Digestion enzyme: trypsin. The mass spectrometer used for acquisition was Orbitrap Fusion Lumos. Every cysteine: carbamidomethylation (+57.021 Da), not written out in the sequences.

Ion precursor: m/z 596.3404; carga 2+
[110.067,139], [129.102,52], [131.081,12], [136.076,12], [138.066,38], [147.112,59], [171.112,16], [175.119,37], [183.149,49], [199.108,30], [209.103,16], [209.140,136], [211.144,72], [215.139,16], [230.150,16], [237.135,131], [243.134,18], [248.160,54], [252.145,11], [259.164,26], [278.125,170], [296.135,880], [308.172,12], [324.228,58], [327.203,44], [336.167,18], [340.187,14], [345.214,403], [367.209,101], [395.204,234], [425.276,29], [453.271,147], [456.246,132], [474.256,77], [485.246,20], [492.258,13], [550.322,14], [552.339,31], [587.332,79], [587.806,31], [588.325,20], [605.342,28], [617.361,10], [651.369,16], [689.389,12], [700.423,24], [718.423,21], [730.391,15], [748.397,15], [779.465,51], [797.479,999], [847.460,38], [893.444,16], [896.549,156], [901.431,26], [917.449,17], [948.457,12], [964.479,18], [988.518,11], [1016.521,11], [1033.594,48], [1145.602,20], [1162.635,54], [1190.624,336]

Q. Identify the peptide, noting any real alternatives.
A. SAHVPIIEPTK
Probability: 99%

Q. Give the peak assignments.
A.
y1 147.112
y2 248.160
y3 345.214
y4 474.256
y5 587.332
y6 700.423
y7 797.479
y8 896.549
y9 1033.594
b3 296.135
b4 395.204
b5 492.258
b6 605.342
b7 718.423
b8 847.460
y1-H2O 129.102
y2-H2O 230.150
y3-H2O 327.203
y4-H2O 456.246
y7-H2O 779.465
b3-H2O 278.125
a2 131.081
a4 367.209
int(PT-CO) 171.112
int(PI-CO) 183.149
int(PT) 199.108
int(AH) 209.103
int(HV-CO) 209.140
int(PI) 211.144
int(IE-CO) 215.139
int(HV) 237.135
int(IE) 243.134
int(AHV) 308.172
int(PII) 324.228
int(IEP) 340.187
int(PIIE) 453.271
int(PIIEP) 550.322
int(PIIEPT) 651.369